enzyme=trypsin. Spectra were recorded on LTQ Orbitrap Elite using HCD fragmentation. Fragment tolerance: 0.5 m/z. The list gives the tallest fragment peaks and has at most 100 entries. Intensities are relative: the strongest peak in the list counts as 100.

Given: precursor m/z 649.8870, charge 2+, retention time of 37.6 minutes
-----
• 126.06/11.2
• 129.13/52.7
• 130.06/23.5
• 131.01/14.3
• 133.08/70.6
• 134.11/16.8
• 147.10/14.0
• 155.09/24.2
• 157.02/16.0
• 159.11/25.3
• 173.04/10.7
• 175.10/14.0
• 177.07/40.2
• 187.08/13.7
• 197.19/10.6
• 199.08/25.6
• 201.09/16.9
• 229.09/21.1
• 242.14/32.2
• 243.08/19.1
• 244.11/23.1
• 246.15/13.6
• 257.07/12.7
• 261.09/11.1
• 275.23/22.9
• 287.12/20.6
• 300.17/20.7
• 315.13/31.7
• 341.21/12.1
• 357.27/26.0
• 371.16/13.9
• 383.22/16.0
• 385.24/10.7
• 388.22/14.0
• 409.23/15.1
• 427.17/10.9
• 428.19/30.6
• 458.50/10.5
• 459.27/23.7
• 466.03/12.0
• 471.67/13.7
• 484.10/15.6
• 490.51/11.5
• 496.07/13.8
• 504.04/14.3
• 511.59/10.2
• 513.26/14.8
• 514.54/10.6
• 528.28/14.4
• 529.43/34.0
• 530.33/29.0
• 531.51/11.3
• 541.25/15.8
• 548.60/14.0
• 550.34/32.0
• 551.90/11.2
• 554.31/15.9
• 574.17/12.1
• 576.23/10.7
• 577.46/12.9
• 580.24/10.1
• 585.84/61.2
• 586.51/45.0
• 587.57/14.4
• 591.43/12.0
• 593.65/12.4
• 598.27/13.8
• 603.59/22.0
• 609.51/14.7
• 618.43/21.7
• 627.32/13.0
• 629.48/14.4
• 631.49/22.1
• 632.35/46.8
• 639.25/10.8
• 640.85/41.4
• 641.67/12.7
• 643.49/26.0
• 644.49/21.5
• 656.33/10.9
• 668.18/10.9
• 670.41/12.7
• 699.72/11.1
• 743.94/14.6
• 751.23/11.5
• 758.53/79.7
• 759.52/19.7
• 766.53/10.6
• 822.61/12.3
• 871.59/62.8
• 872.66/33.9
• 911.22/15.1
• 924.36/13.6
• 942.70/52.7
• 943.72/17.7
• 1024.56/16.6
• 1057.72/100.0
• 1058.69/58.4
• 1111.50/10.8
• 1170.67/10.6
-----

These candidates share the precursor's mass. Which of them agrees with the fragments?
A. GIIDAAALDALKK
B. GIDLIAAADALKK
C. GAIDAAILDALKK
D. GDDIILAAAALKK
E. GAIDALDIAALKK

The answer is E.

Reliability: confident
Peak assignments: b2 = 129.13, y1 = 147.10, b3 = 242.14, y2 = 275.23, b4 = 357.27, y3 = 388.22, b5 = 428.19, y4 = 459.27, y10²⁺ = 529.43, b6 = 541.25, y11²⁺ = 585.84, p-H2O²⁺ = 640.85, y6 = 643.49, b7 = 656.33, y7 = 758.53, y7 iso1 = 759.52, y8 = 871.59, y8 iso1 = 872.66, y9 = 942.70, y9 iso1 = 943.72, b11 = 1024.56, y10 = 1057.72, y10 iso1 = 1058.69, y11 = 1170.67